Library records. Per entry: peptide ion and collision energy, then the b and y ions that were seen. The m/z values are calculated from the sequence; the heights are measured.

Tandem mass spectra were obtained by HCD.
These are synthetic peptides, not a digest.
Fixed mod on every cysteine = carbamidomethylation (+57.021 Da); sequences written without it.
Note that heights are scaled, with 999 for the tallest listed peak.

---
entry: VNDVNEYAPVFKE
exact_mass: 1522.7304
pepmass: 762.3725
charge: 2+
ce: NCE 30
mass_to_charge: [148.060,214.119,276.155,329.146,423.224,428.214,522.292,542.257,619.345,671.299,690.382,853.445,905.400,982.488,1096.531,1195.599,1310.626,1424.669]
intensity: [20,270,260,999,300,100,20,40,839,50,270,230,40,140,460,90,120,30]
assignment: ["y1","b2","y2","b3","y3","b4","y4","b5","y5","b6","y6","y7","b8","y8","y9","y10","y11","y12"]

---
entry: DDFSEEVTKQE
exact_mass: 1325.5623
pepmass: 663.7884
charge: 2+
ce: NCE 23
mass_to_charge: [148.060,231.061,276.119,378.130,404.214,465.162,475.227,505.262,526.233,548.761,590.262,594.204,604.330,723.247,733.373,822.315,862.415,923.363,949.447,1051.458,1096.516,1179.516]
intensity: [509,460,839,539,709,340,50,999,110,390,250,220,529,539,669,619,460,559,869,270,170,260]
assignment: ["y1","b2","y2","b3","y3","b4","y8++","y4","b9++","y9++","b10++","b5","y5","b6","y6","b7","y7","b8","y8","b9","y9","b10"]

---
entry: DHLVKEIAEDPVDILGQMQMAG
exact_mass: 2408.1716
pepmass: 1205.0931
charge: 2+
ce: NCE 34
mass_to_charge: [147.076,253.093,278.117,366.177,406.175,465.246,593.341,624.317,673.851,722.383,731.365,787.907,835.467,844.449,906.504,1035.547,1150.574]
intensity: [70,779,70,999,30,440,70,50,50,300,400,70,200,30,110,140,170]
assignment: ["y2","b2","y3","b3","y4","b4","b5","b11++","b12++","b6","b13++","b14++","b7","b15++","b8","b9","b10"]

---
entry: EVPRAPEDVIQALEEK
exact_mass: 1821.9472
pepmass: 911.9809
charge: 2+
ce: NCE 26
mass_to_charge: [147.113,276.155,405.198,482.272,518.282,553.309,589.319,617.825,653.344,717.378,774.407,779.405,797.925,847.460,894.432,929.530,993.500,1106.584,1234.643,1270.652,1305.680,1418.764,1547.806]
intensity: [260,470,300,100,140,100,230,130,430,260,120,80,679,999,839,569,270,380,250,80,130,120,270]
assignment: ["y1","y2","y3","b4","y4","b5","y5","b11++","b12++","y6","b14++","b7","y14++","y15++","b8","y8","b9","b10","b11","y11","b12","b13","b14"]

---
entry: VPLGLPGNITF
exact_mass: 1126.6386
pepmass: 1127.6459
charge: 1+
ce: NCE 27
mass_to_charge: [197.128,367.234,480.318,577.371,634.392,648.335,748.435,761.419,818.441,861.519,931.525,962.567,1028.578]
intensity: [10,60,170,20,30,999,100,50,30,180,10,60,80]
assignment: ["b2","b4","b5","b6","b7","y6","b8","y7","y8","b9","y9","b10","y10"]

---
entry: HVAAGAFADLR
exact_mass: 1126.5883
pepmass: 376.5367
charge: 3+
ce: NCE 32
mass_to_charge: [175.119,237.135,288.203,308.172,379.209,403.230,436.230,474.267,507.267,621.336,654.336]
intensity: [210,220,999,60,40,220,250,300,260,120,30]
assignment: ["y1","b2","y2","b3","b4","y3","b5","y4","b6","y5","b7"]

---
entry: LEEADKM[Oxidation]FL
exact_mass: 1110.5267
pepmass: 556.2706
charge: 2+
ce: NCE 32
mass_to_charge: [132.102,243.134,279.170,372.177,417.189,426.206,443.214,554.301,558.241,669.328,686.336,740.365,833.371,869.407,980.439,998.450]
intensity: [190,999,150,140,20,300,50,180,60,190,110,240,170,390,150,170]
assignment: ["y1","b2","y2","b3","b7++","y3","b4","y4","b5","y5","b6","y6","b7","y7","b8","y8"]

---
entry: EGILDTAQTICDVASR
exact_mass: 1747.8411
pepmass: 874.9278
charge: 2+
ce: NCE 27
mass_to_charge: [175.119,187.071,262.151,300.155,333.188,413.239,432.257,525.256,528.266,547.283,611.298,629.314,700.351,707.314,725.354,781.896,810.406,820.398,828.410,921.446,929.457,1042.542,1049.504,1120.542,1202.572,1221.589,1317.599,1336.616,1416.667,1449.700,1487.705]
intensity: [90,220,190,789,400,120,210,30,180,190,300,120,140,829,180,20,60,549,100,999,70,20,949,859,10,699,20,929,20,280,10]
assignment: ["y1","b2","y2","b3","y3","b4","y4","y9++","b5","y5","y11++","b6","b7","y6","y13++","y14++","y15++","y7","b8","y8","b9","b10","y9","y10","b11","y11","b12","y12","b13","y13","b14"]

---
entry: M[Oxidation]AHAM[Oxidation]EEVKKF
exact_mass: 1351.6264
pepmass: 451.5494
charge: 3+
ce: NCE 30
mass_to_charge: [166.086,219.080,261.176,287.609,294.181,325.697,352.131,356.139,416.652,422.276,427.176,463.736,499.255,521.345,567.784,574.211,594.281,603.303,650.387,703.254,779.430,832.296,931.365]
intensity: [624,270,562,187,999,125,104,250,83,728,250,104,437,437,895,146,166,812,208,270,187,208,125]
assignment: ["y1","b2","y4++","b5++","y2","y5++","b6++","b3","b7++","y3","b4","y7++","y8++","y4","y9++","b5","b10++","y10++","y5","b6","y6","b7","b8"]

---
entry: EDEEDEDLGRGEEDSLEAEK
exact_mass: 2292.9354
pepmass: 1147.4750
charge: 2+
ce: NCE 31
mass_to_charge: [147.113,245.077,276.155,347.193,374.119,476.235,503.162,589.319,618.189,676.351,716.849,774.363,791.378,809.803,838.884,853.319,862.258,896.398,920.421,960.919,974.382,1025.440,1082.954,1106.485,1188.465,1245.487,1319.607,1374.529,1432.691,1503.572,1547.718,1618.599,1705.631,1791.788,1818.715,1947.757]
intensity: [559,240,400,999,200,400,40,120,160,519,480,80,160,40,400,120,160,160,120,160,80,480,40,120,120,40,160,120,240,120,40,320,120,80,80,160]
assignment: ["y1","b2","y2","y3","b3","y4","b4","y5","b5","y6","y13++","y14++","y7","b14++","y15++","b15++","b7","y16++","y8","y17++","b17++","y18++","y19++","y10","b10","b11","y12","b12","y13","b13","y14","b14","b15","y16","b16","b17"]

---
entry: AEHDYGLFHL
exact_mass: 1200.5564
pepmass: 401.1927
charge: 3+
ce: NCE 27
mass_to_charge: [132.102,201.087,208.618,227.090,265.160,269.161,337.132,338.146,416.229,453.173,501.246,529.313,565.767,586.335,616.236,673.258,749.398,786.342,864.425,933.410]
intensity: [200,30,20,90,80,999,20,150,989,629,170,230,110,450,70,619,90,60,110,20]
assignment: ["y1","b2","y3++","b4++","y4++","y2","b6++","b3","y3","b4","y8++","y4","y9++","y5","b5","b6","y6","b7","y7","b8"]